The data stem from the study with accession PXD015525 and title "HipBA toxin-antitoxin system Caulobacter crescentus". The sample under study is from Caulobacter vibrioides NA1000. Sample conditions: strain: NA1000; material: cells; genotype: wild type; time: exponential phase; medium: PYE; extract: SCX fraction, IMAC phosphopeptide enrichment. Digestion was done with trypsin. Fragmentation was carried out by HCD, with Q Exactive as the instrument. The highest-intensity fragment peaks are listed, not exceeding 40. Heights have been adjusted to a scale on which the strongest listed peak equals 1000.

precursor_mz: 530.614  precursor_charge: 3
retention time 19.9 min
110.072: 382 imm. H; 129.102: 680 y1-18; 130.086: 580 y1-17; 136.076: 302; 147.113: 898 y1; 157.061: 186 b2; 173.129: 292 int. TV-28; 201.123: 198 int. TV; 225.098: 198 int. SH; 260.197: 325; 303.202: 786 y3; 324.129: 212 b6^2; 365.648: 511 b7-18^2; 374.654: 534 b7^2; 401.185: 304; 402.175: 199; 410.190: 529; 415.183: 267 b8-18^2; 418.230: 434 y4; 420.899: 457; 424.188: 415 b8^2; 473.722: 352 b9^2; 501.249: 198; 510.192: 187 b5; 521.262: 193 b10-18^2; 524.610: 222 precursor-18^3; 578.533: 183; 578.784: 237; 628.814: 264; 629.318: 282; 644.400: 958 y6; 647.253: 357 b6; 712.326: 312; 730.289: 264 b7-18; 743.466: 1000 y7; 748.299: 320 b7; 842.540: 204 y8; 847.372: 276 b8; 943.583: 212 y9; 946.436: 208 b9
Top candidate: [Formyl]-GAESHHTVVLIDGVK - 0.90
Formula: C69H112N20O23
Explained intensity: 76%
Cleavages seen: 9 of 14
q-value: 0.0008
Protein: Vitamin B12 receptor (CCNA_01826, A0A0H3C7I0)
Location: 106-120
Protein's organism: Caulobacter vibrioides
Neutral mass: 1588.820 Da
Order not fixed by the main ion series: G1-A2, E3-H5, G13-V14